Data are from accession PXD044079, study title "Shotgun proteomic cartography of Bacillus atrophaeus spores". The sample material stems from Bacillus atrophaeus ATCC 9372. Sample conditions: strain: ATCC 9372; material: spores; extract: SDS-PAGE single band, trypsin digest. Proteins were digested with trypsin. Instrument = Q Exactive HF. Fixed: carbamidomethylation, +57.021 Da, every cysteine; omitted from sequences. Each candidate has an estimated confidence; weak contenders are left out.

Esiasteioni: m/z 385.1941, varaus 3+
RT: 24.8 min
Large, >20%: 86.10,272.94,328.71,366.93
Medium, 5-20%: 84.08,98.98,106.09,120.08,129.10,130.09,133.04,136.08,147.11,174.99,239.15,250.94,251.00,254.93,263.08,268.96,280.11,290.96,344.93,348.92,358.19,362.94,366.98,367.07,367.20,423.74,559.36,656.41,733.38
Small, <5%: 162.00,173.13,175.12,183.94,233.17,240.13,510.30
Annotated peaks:
147.11: y1 +K
733.38: y7
367.20: y7^2
423.74: y8^2 +I
129.10: y1-18
130.09: y1-17
358.19: y7-18^2
133.04: a1
280.11: a2
84.08: K-17 immonium
86.10: L/I immonium
120.08: F immonium
Ranked matches:
#1 CFIGGTDKQK, 90%
PTMs: only the fixed ones | Share of listed intensity explained: 28% | Protein: DEAD-box ATP-dependent RNA helicase CshB (cshB, A0ABN3ZFP7) | Residues: 108-117 | Protein's organism: Bacillus atrophaeus | Observed mass: 1152.560 Da | Order taken from the database: C1-F2, G4-Q9